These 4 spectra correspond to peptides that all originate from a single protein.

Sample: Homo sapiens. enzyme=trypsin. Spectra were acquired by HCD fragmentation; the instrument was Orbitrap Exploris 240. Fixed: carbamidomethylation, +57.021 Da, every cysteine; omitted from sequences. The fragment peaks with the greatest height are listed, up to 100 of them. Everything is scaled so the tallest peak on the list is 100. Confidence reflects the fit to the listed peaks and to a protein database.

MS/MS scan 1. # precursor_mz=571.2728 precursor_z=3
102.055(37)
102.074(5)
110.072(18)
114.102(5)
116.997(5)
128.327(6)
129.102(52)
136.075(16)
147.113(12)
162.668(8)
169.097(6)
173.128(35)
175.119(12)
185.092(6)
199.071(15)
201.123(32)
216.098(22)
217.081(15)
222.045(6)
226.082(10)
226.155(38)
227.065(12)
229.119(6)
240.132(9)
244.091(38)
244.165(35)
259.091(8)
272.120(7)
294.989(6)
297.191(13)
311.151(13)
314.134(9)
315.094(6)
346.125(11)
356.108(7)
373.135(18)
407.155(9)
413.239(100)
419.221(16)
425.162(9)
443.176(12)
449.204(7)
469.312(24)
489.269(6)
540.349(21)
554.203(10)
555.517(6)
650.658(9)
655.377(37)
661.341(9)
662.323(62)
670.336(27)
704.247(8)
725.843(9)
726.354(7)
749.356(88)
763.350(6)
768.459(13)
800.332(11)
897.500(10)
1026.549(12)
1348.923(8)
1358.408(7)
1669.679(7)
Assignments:
mz,ion
147.113,y1+
244.165,y2+
469.312,y4+
540.349,y5+
655.377,y6+
768.459,y7+
897.500,y8+
1026.549,y9+
670.336,y12++
244.091,b2+
373.135,b3+
129.102,y1-H2O+
226.155,y2-H2O+
726.354,y13-NH3++
226.082,b2-H2O+
227.065,b2-NH3+
356.108,b3-NH3+
216.098,a2+
297.191,int APK
314.134,int EPS
346.125,int SEE
443.176,int EEPS
102.055,E immonium
Possible peptides:
* NEEPSEEEIDAPKPK [0.99]

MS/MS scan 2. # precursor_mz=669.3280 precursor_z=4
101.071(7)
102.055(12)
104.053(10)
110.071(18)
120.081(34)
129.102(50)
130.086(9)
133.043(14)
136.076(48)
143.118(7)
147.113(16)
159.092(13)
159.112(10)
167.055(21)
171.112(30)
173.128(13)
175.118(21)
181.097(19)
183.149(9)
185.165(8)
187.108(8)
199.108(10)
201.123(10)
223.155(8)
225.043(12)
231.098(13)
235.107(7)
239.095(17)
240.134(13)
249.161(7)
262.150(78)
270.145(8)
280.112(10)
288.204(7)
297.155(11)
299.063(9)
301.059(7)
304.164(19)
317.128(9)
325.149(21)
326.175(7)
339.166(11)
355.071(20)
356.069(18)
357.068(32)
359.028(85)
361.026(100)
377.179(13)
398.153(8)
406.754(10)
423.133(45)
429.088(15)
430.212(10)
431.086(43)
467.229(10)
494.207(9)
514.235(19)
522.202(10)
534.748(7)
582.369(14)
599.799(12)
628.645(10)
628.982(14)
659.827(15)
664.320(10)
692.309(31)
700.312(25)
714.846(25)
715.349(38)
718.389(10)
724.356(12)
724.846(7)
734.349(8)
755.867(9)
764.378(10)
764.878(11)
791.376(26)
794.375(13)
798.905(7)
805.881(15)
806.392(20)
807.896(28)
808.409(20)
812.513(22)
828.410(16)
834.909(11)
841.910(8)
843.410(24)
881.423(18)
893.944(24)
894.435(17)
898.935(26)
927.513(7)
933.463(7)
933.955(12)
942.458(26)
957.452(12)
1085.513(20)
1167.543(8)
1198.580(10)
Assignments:
mz,ion
175.118,y1+
262.150,y2+
377.179,y3+
514.235,y4+
700.312,y5+
828.410,y6+
957.452,y7+
1085.513,y8+
1198.580,y9+
599.799,y9++
664.320,y10++
714.846,y11++
764.378,y12++
807.896,y13++
843.410,y14++
893.944,y15++
942.458,y16++
628.645,y16+++
171.112,b2+
430.212,b4+
692.309,b6+
791.376,b7+
534.748,y8-NH3++
755.867,y12-NH3++
834.909,y14-NH3++
933.463,y16-H2O++
933.955,y16-NH3++
143.118,a2+
270.145,int PTA
317.128,int GVC
423.133,int CFD
522.202,int VCFD
101.071,Q immonium
102.055,E immonium
110.071,H immonium
120.081,F immonium
133.043,C(cam) immonium
159.092,W immonium
628.982,y16+++ isotope
715.349,y11++ isotope
764.878,y12++ isotope
Possible peptides:
* LGVCFDVPTASVTEIQEKWHDSR [0.99]

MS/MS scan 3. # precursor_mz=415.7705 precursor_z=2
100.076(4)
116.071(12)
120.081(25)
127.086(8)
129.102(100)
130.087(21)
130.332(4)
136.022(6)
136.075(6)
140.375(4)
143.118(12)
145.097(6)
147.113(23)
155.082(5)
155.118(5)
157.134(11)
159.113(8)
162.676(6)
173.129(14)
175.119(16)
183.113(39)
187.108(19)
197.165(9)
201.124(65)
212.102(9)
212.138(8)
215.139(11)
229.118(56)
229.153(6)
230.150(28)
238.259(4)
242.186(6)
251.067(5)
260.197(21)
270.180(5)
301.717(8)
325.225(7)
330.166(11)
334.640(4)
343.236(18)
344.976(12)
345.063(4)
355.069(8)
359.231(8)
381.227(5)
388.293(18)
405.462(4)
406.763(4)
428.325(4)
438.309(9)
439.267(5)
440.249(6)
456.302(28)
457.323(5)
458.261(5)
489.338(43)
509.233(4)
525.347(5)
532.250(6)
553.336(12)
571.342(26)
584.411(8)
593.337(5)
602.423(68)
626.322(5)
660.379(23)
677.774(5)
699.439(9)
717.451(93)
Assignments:
mz,ion
147.113,y1+
260.197,y2+
388.293,y3+
489.338,y4+
602.423,y5+
301.717,y5++
717.451,y6+
359.231,y6++
229.118,b2+
571.342,b5+
129.102,y1-H2O+
130.087,y1-NH3+
242.186,y2-H2O+
584.411,y5-H2O+
699.439,y6-H2O+
553.336,b5-H2O+
201.124,a2+
406.763,p-H2O++
212.138,int TK-H2O
215.139,int LT
230.150,int TK
325.225,int LTK-H2O
330.166,int DLT
343.236,int LTK
458.261,int DLTK
Possible peptides:
* LDLTKLK [0.99]

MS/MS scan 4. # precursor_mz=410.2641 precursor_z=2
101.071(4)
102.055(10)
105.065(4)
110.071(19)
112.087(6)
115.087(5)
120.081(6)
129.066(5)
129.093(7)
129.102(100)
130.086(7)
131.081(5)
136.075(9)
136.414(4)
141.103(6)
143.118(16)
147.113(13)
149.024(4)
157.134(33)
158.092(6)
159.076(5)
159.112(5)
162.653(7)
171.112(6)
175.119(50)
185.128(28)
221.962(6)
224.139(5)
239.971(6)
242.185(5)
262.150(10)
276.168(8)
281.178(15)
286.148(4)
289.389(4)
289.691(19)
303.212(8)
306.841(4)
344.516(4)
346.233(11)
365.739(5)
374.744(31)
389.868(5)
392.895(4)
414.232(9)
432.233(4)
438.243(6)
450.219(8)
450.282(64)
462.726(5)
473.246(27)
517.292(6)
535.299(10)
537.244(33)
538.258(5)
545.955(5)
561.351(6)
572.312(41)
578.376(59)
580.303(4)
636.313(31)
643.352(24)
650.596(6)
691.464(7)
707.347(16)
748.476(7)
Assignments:
mz,ion
175.119,y1+
303.212,y2+
450.282,y3+
578.376,y4+
289.691,y4++
691.464,y5+
346.233,y5++
748.476,y6+
374.744,y6++
129.066,b2+
158.092,y1-NH3+
561.351,y4-NH3+
281.178,y4-NH3++
224.139,b3-H2O+
101.071,a2+
112.087,R-NH3 immonium
120.081,F immonium
Possible peptides:
* AGIKFKR [0.99]

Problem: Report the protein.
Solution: Nucleolar RNA helicase 2 (DDX21, Q9NR30).

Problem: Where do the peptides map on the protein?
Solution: NEEPSEEEIDAPKPK (117-131), LDLTKLK (328-334), AGIKFKR (556-562), LGVCFDVPTASVTEIQEKWHDSR (679-701).

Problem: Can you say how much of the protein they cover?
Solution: The protein has 783 residues and they cover 52 of them (7%).